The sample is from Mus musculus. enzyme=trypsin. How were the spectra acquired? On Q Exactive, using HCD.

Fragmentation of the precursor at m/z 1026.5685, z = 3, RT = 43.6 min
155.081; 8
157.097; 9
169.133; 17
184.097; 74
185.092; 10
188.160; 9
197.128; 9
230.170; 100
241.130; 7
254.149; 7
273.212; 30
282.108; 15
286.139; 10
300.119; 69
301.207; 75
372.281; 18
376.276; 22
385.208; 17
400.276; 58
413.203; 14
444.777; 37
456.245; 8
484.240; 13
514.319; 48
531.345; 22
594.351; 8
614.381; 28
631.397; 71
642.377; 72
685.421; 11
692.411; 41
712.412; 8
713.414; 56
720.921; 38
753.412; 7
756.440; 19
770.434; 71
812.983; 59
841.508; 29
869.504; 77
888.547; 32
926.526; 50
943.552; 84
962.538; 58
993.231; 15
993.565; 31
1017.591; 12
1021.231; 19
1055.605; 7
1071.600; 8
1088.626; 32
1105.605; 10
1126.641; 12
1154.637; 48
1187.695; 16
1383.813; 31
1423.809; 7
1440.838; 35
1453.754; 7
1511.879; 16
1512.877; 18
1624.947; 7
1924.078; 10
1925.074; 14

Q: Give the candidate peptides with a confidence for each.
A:
  (tmt)-AVNQAGVGK(succ)PSDLAGPVVAETRPGTK(tmt), probability 90%

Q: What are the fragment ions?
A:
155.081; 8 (int GP)
157.097; 9 (int GV)
169.133; 17 (int PV-CO)
184.097; 74 (none)
185.092; 10 (int PS)
188.160; 9 (none)
197.128; 9 (int PV)
230.170; 100 (whole tag)
241.130; 7 (none)
254.149; 7 (int GPV)
273.212; 30 (a1)
282.108; 15 (int PSD-H2O)
286.139; 10 (int GK(succ))
300.119; 69 (int PSD)
301.207; 75 (b1)
372.281; 18 (a2)
376.276; 22 (y1)
385.208; 17 (int VGK(succ))
400.276; 58 (b2)
413.203; 14 (int K(succ)PS)
444.777; 37 (y6++)
456.245; 8 (none)
484.240; 13 (int PSDLA)
514.319; 48 (b3)
531.345; 22 (none)
594.351; 8 (y9++)
614.381; 28 (a4)
631.397; 71 (y4)
642.377; 72 (b4)
685.421; 11 (a5)
692.411; 41 (y11++)
712.412; 8 (y12-NH3++)
713.414; 56 (b5)
720.921; 38 (y12++)
753.412; 7 (b6-NH3)
756.440; 19 (y13++)
770.434; 71 (b6)
812.983; 59 (y14++)
841.508; 29 (a7)
869.504; 77 (b7)
888.547; 32 (y6)
926.526; 50 (b8)
943.552; 84 (none)
962.538; 58 (y17++)
993.231; 15 (none)
993.565; 31 (none)
1017.591; 12 (y7)
1021.231; 19 (none)
1055.605; 7 (none)
1071.600; 8 (y8-NH3)
1088.626; 32 (y8)
1105.605; 10 (none)
1126.641; 12 (a9)
1154.637; 48 (b9)
1187.695; 16 (y9)
1383.813; 31 (y11)
1423.809; 7 (y12-NH3)
1440.838; 35 (y12)
1453.754; 7 (b12)
1511.879; 16 (y13)
1512.877; 18 (y13 isotope)
1624.947; 7 (y14)
1924.078; 10 (y17)
1925.074; 14 (y17 isotope)